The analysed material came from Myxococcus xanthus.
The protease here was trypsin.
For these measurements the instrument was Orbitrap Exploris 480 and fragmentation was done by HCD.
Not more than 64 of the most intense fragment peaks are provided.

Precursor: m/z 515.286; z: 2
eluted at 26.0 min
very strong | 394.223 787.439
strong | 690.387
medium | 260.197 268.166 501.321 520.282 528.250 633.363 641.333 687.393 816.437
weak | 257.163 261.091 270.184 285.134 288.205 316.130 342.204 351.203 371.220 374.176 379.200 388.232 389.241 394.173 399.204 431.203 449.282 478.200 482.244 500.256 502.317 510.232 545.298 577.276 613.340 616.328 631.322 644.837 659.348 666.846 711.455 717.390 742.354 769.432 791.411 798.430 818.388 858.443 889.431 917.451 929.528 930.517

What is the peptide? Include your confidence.
EIPGLMELK
Match confidence: secure, 99%
Also possible: none close

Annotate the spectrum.
m/z 260.197: y(2)
m/z 261.091: internal-ME
m/z 268.166: internal-IPG
m/z 374.176: internal-LME
m/z 379.200: b(4)-H2O
m/z 389.241: y(3)
m/z 394.223: y(7)²⁺
m/z 399.204: internal-PGLM
m/z 520.282: y(4)
m/z 528.250: internal-PGLME
m/z 613.340: a(6)
m/z 633.363: y(5)
m/z 641.333: b(6)
m/z 690.387: y(6)
m/z 769.432: y(7)-H2O
m/z 787.439: y(7)
Probable second peptide in the scan: VLEWIVNR, charge 2, m/z 514.80; its peaks: b(3) 342.204, y(3) 388.232, y(5) 687.393, y(6) 816.437, y(7) 929.528